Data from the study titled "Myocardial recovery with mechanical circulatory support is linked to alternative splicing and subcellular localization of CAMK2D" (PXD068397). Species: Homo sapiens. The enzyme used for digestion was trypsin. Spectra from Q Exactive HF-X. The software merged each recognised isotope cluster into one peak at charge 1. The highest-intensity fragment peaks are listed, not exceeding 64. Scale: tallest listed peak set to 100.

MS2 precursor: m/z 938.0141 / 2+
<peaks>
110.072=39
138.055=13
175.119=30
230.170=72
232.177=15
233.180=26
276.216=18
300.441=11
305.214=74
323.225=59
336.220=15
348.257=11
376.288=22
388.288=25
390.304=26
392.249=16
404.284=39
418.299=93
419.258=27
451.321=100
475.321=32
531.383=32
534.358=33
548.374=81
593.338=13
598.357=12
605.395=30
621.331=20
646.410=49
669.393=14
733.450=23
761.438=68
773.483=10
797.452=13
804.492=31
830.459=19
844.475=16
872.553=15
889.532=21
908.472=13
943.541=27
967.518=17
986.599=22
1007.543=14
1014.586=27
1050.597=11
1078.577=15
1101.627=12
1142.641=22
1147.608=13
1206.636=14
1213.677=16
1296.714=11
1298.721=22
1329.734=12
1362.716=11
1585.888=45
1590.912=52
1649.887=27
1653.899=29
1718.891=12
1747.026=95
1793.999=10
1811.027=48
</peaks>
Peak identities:
| m/z | ion |
|---|---|
| 451.32 | y1 |
| 598.36 | y2 |
| 669.39 | y3 |
| 797.45 | y4 |
| 418.30 | b1 |
| 531.38 | b2 |
| 646.41 | b3 |
| 761.44 | b4 |
| 908.47 | b5 |
| 1007.54 | b6 |
| 1078.58 | b7 |
| 1206.64 | b8 |
| 534.36 | y2-CH4SO |
| 605.40 | y3-CH4SO |
| 733.45 | y4-CH4SO |
| 804.49 | y5-CH4SO |
| 1050.60 | y7-CH4SO |
| 844.48 | b5-CH4SO |
| 943.54 | b6-CH4SO |
| 1014.59 | b7-CH4SO |
| 1142.64 | b8-CH4SO |
| 1213.68 | b9-CH4SO |
| 390.30 | a1 |
| 305.21 | cleaved tag |
Best candidate: [+304.2071]-LIDDM[+15.9949]VAQAM[+15.9949]K[+304.2071]
Probability correct: 0.99
Not ruled out: n/a
Mods: a TMTpro tag on the N-terminus, oxidation on M5, oxidation on M10 and a TMTpro tag on K11 | Formula: C68[13C]14H141N15[15N]4O25S2 | Theoretical neutral mass: 1874.0139 Da | Mass error: -0.1 ppm | Backbone bonds with an ion: 10 of 10 | Protein match: Isocitrate dehydrogenase [NADP] cytoplasmic (IDH1, O75874) | Precursor neutral mass: 1874.014 Da | Residues whose order the peaks leave open: none